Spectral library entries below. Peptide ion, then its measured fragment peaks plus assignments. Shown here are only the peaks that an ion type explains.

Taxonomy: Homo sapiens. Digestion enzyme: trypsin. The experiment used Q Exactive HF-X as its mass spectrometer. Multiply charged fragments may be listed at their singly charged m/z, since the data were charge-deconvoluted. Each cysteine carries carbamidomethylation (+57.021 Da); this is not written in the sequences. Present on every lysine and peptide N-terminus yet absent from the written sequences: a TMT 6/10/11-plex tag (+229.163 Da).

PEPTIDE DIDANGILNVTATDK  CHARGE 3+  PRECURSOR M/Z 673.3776
    (183.113,15) [internal-VT-H2O]
    (186.124,6) [internal-NV-CO]
    (200.140,49) [internal-LN-CO]
    (201.124,9) [internal-VT]
    (214.119,4) [internal-NV]
    (228.134,24) [internal-LN]
    (230.170,67) [tag ion]
    (345.197,8) [b(1)]
    (376.276,72) [y(1)]
    (458.281,6) [b(2)]
    (491.303,17) [y(2)]
    (573.309,28) [b(3)]
    (592.351,26) [y(3)]
    (644.345,19) [b(4)]
    (663.388,21) [y(4)]
    (746.425,5) [y(5)-H2O]
    (758.388,19) [b(5)]
    (764.436,30) [y(5)]
    (797.397,5) [b(6)-H2O]
    (815.411,100) [b(6)]
    (863.505,4) [y(6)]
    (900.501,12) [a(7)]
    (911.467,4) [b(7)-NH3]
    (928.495,30) [b(7)]
    (977.548,4) [y(7)]
    (1041.580,6) [b(8)]
    (1155.621,4) [b(9)]
Certainty: 0.99

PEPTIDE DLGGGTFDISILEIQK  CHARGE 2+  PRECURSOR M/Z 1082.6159
    (101.071,3) [Q immonium]
    (120.081,10) [F immonium]
    (201.124,4) [internal-IS]
    (230.170,100) [tag ion]
    (243.134,5) [internal-LE]
    (345.197,56) [b(1)]
    (376.276,56) [y(1)]
    (430.286,13) [a(2)]
    (458.282,20) [b(2)]
    (487.308,7) [a(3)]
    (504.335,33) [y(2)]
    (515.303,14) [b(3)]
    (572.325,9) [b(4)]
    (617.419,25) [y(3)]
    (629.346,10) [b(5)]
    (702.399,8) [a(6)]
    (730.394,16) [b(6)]
    (746.462,17) [y(4)]
    (849.468,4) [a(7)]
    (859.546,18) [y(5)]
    (877.463,7) [b(7)]
    (972.631,7) [y(6)]
    (974.479,4) [b(8)-H2O]
    (992.490,60) [b(8)]
    (1059.664,14) [y(7)]
    (1105.574,13) [b(9)]
    (1172.747,12) [y(8)]
    (1174.595,17) [b(10)-H2O]
    (1192.607,22) [b(10)]
    (1287.678,6) [b(11)-H2O]
    (1287.776,3) [y(9)]
    (1305.689,9) [b(11)]
    (1418.774,9) [b(12)]
    (1547.818,14) [b(13)]
    (1660.900,5) [b(14)]
    (1706.952,5) [y(14)]
    (2164.231,79) [precursor]
Certainty: 0.99